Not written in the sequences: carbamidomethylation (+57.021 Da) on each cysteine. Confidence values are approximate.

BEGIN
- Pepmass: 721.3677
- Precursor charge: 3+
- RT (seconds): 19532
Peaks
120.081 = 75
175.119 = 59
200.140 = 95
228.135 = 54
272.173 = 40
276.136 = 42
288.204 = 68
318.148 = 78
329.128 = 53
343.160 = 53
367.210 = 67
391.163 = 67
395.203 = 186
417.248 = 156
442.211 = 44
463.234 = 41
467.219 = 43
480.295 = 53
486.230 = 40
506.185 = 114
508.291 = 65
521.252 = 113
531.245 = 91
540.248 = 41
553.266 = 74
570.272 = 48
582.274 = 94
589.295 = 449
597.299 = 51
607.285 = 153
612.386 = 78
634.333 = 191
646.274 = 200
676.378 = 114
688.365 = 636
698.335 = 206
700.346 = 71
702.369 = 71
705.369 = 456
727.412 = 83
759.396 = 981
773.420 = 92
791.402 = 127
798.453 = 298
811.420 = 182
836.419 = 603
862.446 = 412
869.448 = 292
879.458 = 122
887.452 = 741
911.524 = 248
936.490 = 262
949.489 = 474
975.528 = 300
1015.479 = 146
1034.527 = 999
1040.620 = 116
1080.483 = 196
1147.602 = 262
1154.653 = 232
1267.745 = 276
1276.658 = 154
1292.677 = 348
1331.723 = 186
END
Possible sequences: {"AVM[+15.9949]PACIQQLFQAVGDELR": "99%"}
Modified residues: oxidation on M3 | Molecular formula: C93H152N26O29S2 | Share of listed intensity explained: 46% | Measured neutral mass: 2161.081 Da | Order not fixed by the main ion series: A1-M3, P4-A5, G15-D16
Peak annotations: imm(F) = 120.081, y1+ = 175.119, internal-AVG = 228.135, internal-FQ = 276.136, y2+ = 288.204, b3+ = 318.148, internal-PAC = 329.128, internal-AVGD = 343.160, y3+ = 417.248, internal-PACI = 442.211, b5+ = 486.230, internal-PACIQ = 570.272, b6-CH4SO+ = 582.274, y5+ = 589.295, b6+ = 646.274, y6+ = 688.365, internal-PACIQQ = 698.335, y12++ = 702.369, y7+ = 759.396, y8-H2O+ = 869.448, y8+ = 887.452, b9+ = 1015.479, y9+ = 1034.527, y10+ = 1147.602

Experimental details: The study covers Homo sapiens and Toxoplasma gondii RH. The protease here was trypsin. Analysis was carried out on Q Exactive HF.